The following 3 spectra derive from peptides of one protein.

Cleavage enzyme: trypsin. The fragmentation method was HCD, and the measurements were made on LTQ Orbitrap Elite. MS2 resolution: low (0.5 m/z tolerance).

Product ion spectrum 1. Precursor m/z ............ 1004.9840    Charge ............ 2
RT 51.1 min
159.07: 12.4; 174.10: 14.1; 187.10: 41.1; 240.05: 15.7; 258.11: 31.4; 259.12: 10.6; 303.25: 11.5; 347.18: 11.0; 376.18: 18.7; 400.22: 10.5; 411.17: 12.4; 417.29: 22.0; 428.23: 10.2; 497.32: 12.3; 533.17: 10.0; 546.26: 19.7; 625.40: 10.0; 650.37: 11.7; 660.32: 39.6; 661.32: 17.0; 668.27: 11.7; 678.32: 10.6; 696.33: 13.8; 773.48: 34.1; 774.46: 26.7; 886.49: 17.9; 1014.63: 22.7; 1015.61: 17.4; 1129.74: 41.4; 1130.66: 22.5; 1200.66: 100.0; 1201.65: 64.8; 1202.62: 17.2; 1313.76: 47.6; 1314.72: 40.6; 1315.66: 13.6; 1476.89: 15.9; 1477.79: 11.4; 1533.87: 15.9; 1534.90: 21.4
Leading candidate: DAAW[+31.9898]GYIADQILNENGVK
Certainty: 0.90
Next best: none in contention
Explained peaks:
* 303.25 = y3+
* 417.29 = y4+
* 546.26 = y5+
* 660.32 = y6+
* 773.48 = y7+
* 886.49 = y8+
* 1014.63 = y9+
* 1129.74 = y10+
* 1200.66 = y11+
* 1313.76 = y12+
* 1476.89 = y13+
* 1533.87 = y14+
* 187.10 = b2+
* 258.11 = b3+
* 533.17 = b5+
* 696.33 = b6+
* 400.22 = y4-NH3+
* 240.05 = b3-H2O+
* 678.32 = b6-H2O+
* 159.07 = a2+
* 668.27 = a6+
* 661.32 = y6+ M+1
* 1015.61 = y9+ M+1
* 1130.66 = y10+ M+1
* 1201.65 = y11+ M+1
* 1314.72 = y12+ M+1
* 1477.79 = y13+ M+1

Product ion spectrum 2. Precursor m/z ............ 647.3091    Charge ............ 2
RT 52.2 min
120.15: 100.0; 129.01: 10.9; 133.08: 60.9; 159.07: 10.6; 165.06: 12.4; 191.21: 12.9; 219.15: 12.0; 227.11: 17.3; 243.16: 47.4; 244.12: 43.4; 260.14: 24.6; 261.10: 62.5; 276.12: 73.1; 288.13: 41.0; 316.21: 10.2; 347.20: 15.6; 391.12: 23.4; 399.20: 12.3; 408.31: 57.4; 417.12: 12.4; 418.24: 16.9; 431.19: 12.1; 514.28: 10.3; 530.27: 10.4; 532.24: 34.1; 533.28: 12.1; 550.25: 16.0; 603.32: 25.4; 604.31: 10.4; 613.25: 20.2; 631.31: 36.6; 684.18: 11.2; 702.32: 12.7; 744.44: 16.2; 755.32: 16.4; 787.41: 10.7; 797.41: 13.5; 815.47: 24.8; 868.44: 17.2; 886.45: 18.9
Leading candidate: TWEDVIAAFQN
Certainty: 0.99
Next best: none in contention
Explained peaks:
* 133.08 = y1+
* 261.10 = y2+
* 408.31 = y3+
* 550.25 = y5+
* 288.13 = b2+
* 417.12 = b3+
* 532.24 = b4+
* 631.31 = b5+
* 744.44 = b6+
* 815.47 = b7+
* 886.45 = b8+
* 243.16 = y2-H2O+
* 391.12 = y3-NH3+
* 399.20 = b3-H2O+
* 514.28 = b4-H2O+
* 613.25 = b5-H2O+
* 797.41 = b7-H2O+
* 868.44 = b8-H2O+
* 260.14 = a2+
* 603.32 = a5+
* 787.41 = a7+
* 120.15 = imm F
* 159.07 = imm W

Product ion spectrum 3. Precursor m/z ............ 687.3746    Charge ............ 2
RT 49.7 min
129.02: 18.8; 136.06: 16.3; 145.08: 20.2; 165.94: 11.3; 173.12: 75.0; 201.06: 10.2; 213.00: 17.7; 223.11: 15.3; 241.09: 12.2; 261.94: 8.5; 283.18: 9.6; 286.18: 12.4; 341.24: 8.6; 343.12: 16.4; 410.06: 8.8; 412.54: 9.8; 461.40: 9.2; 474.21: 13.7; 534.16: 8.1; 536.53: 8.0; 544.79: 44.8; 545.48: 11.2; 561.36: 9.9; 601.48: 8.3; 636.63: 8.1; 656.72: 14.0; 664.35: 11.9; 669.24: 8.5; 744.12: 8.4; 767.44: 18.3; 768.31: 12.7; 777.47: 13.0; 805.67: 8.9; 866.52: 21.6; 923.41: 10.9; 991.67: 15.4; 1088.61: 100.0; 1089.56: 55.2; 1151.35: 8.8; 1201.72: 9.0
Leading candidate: TALPDVIRGEVGF
Certainty: 0.99
Next best: none in contention
Explained peaks:
* 223.11 = y2+
* 664.35 = y6+
* 777.47 = y7+
* 991.67 = y9+
* 1088.61 = y10+
* 544.79 = y10++
* 1201.72 = y11+
* 601.48 = y11++
* 173.12 = b2+
* 286.18 = b3+
* 866.52 = b8+
* 923.41 = b9+
* 536.53 = y10-NH3++
* 145.08 = a2+
* 1089.56 = y10+ M+1

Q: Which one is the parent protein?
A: Extracellular solute-binding protein family 1 (Ccel_2112, B8I424, Ruminiclostridium cellulolyticum).

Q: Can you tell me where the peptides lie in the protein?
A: TALPDVIRGEVGF (112-124), TWEDVIAAFQN (201-211), DAAWGYIADQILNENGVK (339-356).

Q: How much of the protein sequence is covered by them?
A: Coverage: 42 of 449 residues, 9%.